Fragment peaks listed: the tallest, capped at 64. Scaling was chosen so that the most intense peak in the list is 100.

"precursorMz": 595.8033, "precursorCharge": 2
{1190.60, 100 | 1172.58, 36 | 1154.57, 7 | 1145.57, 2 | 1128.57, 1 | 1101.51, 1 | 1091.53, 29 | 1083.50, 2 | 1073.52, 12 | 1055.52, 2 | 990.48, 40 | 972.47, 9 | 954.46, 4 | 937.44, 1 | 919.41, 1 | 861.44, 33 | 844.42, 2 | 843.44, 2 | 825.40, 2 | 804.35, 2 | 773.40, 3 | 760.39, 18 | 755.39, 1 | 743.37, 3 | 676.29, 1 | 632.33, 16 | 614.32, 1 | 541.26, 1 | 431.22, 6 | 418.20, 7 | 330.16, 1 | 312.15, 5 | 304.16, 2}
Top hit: VTETQK(hib)NER (90%)
Mods: hydroxyisobutyrylation on K6 | Elemental formula: C48H83N15O20 | Theoretical neutral mass: 1189.5939 Da | Error: -1.5 ppm | Intensity explained: 82% | Protein match: Radixin (Rdx, P26043) | Position in protein: 515-523 | Organism: Mus musculus | Measured neutral mass: 1189.592 Da | Stretches of unproven order: E8-R9
Explained peaks: y2 304.16, y3 418.20, y4 632.33, y5 760.39, y6 861.44, y7 990.48, y8 1091.53, b3 330.16, b4 431.22, b6 773.40, y5-NH3 743.37, y6-H2O 843.44, y6-NH3 844.42, y7-H2O 972.47, y8-H2O 1073.52, b3-H2O 312.15, b5-H2O 541.26, b6-H2O 755.39, prec 1190.60

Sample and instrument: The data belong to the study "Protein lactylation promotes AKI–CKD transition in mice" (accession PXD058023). The sample was sourced from Mus musculus. The digesting enzyme was trypsin. Instrument of acquisition: timsTOF Pro. Where isotope peaks gave a fragment's charge, it was converted to its singly charged m/z.